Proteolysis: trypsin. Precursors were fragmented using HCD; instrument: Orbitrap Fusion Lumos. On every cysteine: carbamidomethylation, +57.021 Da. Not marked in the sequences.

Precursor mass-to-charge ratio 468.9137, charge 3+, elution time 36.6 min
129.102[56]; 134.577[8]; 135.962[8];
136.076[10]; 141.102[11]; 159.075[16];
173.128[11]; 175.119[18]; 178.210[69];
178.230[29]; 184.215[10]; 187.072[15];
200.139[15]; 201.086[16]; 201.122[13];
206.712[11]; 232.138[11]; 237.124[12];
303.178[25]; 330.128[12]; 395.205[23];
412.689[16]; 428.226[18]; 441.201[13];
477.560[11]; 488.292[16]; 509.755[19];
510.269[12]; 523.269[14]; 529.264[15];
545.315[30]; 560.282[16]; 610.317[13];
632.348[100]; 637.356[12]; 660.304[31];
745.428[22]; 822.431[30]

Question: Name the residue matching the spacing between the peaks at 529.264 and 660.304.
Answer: The step is 131.040; methionine (M) has residue mass 131.040 and matches it.

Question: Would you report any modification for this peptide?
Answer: Yes; a diglycine remnant of ubiquitin on K9.

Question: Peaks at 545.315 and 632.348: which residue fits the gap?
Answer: That is a gap of 87.033, so it matches serine (S) (residue mass 87.032).

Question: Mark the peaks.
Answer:
mz,ion
632.348,y4
660.304,b6
545.315,y3
303.178,y2
745.428,y5
175.119,y1
200.139,b2
529.264,b5
330.128,AEE internal

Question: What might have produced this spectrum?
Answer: AKAEEMLSK(+114.04)QR (firm)

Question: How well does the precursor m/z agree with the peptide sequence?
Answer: We calculate m/z 468.9136, so the error is +0.1 ppm.

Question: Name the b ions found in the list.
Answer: b2, b5 and b6.